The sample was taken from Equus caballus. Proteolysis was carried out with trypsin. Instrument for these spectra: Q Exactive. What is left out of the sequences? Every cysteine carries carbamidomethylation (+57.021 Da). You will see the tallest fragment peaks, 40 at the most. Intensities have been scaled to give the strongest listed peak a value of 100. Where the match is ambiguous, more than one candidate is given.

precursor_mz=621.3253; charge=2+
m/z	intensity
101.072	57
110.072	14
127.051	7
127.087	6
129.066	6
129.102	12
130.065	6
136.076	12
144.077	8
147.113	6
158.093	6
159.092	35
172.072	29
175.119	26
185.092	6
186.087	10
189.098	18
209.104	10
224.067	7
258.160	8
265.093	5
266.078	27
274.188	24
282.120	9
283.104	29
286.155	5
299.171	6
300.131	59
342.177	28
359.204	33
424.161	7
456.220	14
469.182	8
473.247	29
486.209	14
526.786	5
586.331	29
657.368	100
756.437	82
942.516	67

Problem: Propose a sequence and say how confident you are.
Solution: NGQWVALNPSR (very strong, 99%)

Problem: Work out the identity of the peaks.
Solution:
657.368,y6+
756.437,y7+
942.516,y8+
300.131,b3+
101.072,immonium Q
159.092,immonium W
359.204,y3+
172.072,b2+
283.104,b3-NH3+
586.331,y5+
473.247,y4+
342.177,y3-NH3+
175.119,y1+
486.209,b4+
456.220,y4-NH3+
186.087,int. GQ
282.120,b3-H2O+
144.077,a2+
258.160,int. WV-CO
469.182,b4-NH3+
185.092,int. PS
299.171,int. ALN
158.093,y1-NH3+
286.155,int. WV
526.786,y9-H2O++

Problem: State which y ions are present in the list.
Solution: y1, y3, y4, y5, y6, y7 and y8.

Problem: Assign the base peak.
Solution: The ion y6+ accounts for m/z 657.368: the last 6 residues (ALNPSR), charge 1+.

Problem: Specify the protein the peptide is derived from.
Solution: Complement factor H (CFH, F7E3H8), residues 76 to 86.